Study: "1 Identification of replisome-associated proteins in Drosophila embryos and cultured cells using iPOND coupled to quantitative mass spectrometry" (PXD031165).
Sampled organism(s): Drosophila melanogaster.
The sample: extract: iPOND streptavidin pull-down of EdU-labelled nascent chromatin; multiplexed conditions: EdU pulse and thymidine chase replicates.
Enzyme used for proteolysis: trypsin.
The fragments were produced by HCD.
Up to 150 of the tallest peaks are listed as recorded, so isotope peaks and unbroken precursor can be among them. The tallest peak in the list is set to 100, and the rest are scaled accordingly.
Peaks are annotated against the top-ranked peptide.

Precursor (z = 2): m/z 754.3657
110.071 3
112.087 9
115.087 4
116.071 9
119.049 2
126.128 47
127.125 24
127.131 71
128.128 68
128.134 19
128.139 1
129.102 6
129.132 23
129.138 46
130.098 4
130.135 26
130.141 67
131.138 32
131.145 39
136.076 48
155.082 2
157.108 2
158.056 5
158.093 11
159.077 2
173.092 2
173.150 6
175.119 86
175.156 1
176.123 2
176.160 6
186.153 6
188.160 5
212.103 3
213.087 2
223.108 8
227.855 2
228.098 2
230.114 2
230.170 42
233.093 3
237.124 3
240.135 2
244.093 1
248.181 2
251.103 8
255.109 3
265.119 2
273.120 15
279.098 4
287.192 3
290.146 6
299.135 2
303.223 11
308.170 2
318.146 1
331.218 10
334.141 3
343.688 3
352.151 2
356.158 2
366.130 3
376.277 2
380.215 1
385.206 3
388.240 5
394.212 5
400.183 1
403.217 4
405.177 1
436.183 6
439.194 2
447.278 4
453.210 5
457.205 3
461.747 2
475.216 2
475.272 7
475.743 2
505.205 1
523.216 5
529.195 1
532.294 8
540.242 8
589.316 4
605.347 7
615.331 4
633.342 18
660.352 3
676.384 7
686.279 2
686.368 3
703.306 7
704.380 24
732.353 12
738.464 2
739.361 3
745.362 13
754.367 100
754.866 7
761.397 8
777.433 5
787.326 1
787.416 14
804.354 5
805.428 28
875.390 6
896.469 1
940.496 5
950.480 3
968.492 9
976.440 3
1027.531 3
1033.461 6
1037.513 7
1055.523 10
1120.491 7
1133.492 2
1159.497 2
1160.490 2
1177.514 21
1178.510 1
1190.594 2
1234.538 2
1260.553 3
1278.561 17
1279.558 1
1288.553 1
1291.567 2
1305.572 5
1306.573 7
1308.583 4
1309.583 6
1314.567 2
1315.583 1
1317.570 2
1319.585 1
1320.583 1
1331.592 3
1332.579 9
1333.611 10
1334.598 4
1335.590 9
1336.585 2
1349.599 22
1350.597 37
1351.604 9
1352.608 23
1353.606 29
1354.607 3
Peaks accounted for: precursor 2+ (754.367), y1 (175.119), reporter ion (127.131), reporter ion (128.128), reporter ion (130.141), imm. Y (136.076), reporter ion (126.128), reporter ion (129.138), whole tag (230.170), reporter ion (131.145), reporter ion (131.138), b7 (805.428), reporter ion (130.135), b6 (704.380), reporter ion (127.125), reporter ion (129.132), y11 (1177.514), reporter ion (128.134), b5 (633.342), y2-NH3 (273.120), b7-H2O (787.416), precursor-H2O 2+ (745.362), y1-NH3 (158.093), a1 (303.223), b9 (1055.523), b1 (331.218), b11 (1333.611), b8 (968.492), imm. R-NH3 (112.087), YS-CO internal (223.108), YS internal (251.103), y4 (540.242), b4 (532.294), precursor 2+ M+1 (754.866), y5 (703.306), a6 (676.384), a5 (605.347), b9-H2O (1037.513), b3 (475.272), y10 (1120.491), y3-NH3 (436.183), y7 (875.390), y9 (1033.461), y2 (290.146), a8 (940.496), a7 (777.433), b2 (388.240), y6 (804.354), y4-NH3 (523.216), y3 (453.210), b5-H2O (615.331), a3 (447.278), YD internal (279.098), a9 (1027.531), TYS-H2O internal (334.141), b8-H2O (950.480), TY-CO internal (237.124), SYD internal (366.130), y8 (976.440), YS-H2O internal (233.093), b6-H2O (686.368), GTA-H2O internal (212.103), TA internal (173.092), TYS internal (352.151), GT internal (159.077), y5-NH3 (686.279), y11-NH3 (1160.490), y11-H2O (1159.497), y1-H2O (157.108), TA-H2O internal (155.082), GTA internal (230.114), TY internal (265.119), y1 M+1 (176.123), YSYD internal (529.195), reporter ion (128.139), y6-NH3 (787.326), y11 M+1 (1178.510)
Candidate: (+229.16)-TGSGTATYSYDR
Confidence in the match: near certain
Mods: a TMT 6/10/11-plex tag on the N-terminus
Elemental formula: C61[13C]4H99N16[15N]O24
Intensity explained: 76%
Bond coverage: 11 of 11
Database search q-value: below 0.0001
Observed mass: 1506.717 Da
Stretches of unproven order: none